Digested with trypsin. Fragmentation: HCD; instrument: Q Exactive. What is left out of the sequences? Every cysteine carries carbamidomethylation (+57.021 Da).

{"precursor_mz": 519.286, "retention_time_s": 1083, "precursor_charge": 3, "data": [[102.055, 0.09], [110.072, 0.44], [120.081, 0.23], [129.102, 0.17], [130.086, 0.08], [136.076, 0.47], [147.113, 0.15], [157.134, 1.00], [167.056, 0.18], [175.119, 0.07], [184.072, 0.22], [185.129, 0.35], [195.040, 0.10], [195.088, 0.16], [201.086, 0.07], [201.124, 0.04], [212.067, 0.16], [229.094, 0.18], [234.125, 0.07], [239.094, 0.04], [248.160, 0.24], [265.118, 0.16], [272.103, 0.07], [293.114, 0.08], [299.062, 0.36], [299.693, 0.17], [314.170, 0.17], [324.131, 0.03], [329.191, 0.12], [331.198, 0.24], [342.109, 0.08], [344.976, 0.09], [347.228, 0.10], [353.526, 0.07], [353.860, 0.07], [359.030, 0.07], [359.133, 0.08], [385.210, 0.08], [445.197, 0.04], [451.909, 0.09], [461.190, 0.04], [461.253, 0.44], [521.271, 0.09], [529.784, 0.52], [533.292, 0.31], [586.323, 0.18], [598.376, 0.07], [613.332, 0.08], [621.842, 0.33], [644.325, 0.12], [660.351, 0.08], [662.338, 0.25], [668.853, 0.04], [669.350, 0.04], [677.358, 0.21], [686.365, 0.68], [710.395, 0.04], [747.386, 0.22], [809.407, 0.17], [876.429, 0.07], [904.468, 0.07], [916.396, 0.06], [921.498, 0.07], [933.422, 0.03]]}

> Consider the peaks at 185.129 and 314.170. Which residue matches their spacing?
The distance between the peaks is 129.041, which fits the residue mass of glutamate (E), 129.043.

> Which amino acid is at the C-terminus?
The residue is arginine (R).

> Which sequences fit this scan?
AIEALHGHELRPGR (99%)

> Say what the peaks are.
immonium E = 102.055, immonium H = 110.072, a2 = 157.134, y1 = 175.119, b2 = 185.129, internal HG = 195.088, internal EA = 201.086, y5 2+ = 299.693, b3 = 314.170, internal GHE = 324.131, y3 = 329.191, b4 = 385.210, internal HGHE = 461.190, y8 2+ = 461.253, y9-NH3 2+ = 521.271, y9 2+ = 529.784, y10 2+ = 586.323, y5 = 598.376, y11-NH3 2+ = 613.332, y11 2+ = 621.842, y12-H2O 2+ = 677.358, y12 2+ = 686.365, y6-NH3 = 710.395, y8-NH3 = 904.468, y8 = 921.498

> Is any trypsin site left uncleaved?
Zero missed sites.

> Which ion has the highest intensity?
m/z 157.134 = a2; the first 2 residues (AI), charge 1+, minus CO.

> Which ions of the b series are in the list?
b2, b3 and b4.

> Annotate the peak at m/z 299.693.
Peak m/z 299.693 -> y5 2+: the last 5 residues (LRPGR), charge 2+.